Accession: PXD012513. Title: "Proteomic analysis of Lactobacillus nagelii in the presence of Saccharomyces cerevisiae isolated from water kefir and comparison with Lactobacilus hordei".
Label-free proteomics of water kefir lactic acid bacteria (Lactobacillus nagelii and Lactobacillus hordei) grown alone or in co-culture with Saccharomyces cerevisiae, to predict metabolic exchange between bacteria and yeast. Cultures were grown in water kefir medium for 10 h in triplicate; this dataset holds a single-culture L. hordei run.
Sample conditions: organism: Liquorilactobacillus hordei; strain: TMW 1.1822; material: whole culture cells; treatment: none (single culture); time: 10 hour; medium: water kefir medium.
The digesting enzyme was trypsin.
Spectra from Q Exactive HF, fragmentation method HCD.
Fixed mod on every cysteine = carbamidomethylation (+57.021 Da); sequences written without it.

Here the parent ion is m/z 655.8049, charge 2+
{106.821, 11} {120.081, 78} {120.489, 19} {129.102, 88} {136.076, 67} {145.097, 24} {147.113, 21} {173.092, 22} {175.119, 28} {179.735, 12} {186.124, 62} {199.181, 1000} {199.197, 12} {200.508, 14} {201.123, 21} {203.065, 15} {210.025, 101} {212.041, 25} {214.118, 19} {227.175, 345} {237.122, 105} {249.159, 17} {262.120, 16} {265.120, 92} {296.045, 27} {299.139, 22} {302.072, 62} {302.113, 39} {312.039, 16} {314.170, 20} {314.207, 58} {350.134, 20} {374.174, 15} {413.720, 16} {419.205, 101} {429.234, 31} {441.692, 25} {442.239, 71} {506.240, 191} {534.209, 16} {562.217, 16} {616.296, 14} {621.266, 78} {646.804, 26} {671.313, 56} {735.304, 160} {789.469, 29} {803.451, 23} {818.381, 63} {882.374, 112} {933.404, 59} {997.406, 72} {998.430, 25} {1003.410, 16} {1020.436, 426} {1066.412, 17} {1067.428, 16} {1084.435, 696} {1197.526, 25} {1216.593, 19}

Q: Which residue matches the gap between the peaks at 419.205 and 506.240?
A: Spacing 87.035 -> serine (S), residue mass 87.032.

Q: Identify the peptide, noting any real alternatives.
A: LISDFNDSPM[+15.9949]R, probability 99%

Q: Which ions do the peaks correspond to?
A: 120.081 Imm-F, 175.119 y1, 199.181 a2, 201.123 int IS, 203.065 int SD, 227.175 b2, 262.120 int FN, 314.207 b3, 350.134 int SDF, 419.205 y3, 429.234 b4, 441.692 y7^2, 442.239 y4-CH4SO, 506.240 y4, 534.209 y9-NH3^2, 621.266 y5, 646.804 prec-H2O^2, 671.313 y6-CH4SO, 735.304 y6, 818.381 y7-CH4SO, 882.374 y7, 933.404 y8-CH4SO, 997.406 y8, 1020.436 y9-CH4SO, 1084.435 y9, 1197.526 y10

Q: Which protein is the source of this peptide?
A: Biotin carboxyl carrier protein of acetyl-CoA carboxylase (BSQ49_03620, A0A3Q8CBQ7, Liquorilactobacillus hordei), residues 9 to 19.

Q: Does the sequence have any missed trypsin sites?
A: No.

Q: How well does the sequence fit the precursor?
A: Theoretical m/z = 655.8059, thus error = -1.5 ppm.

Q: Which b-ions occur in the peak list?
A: b2, b3 and b4.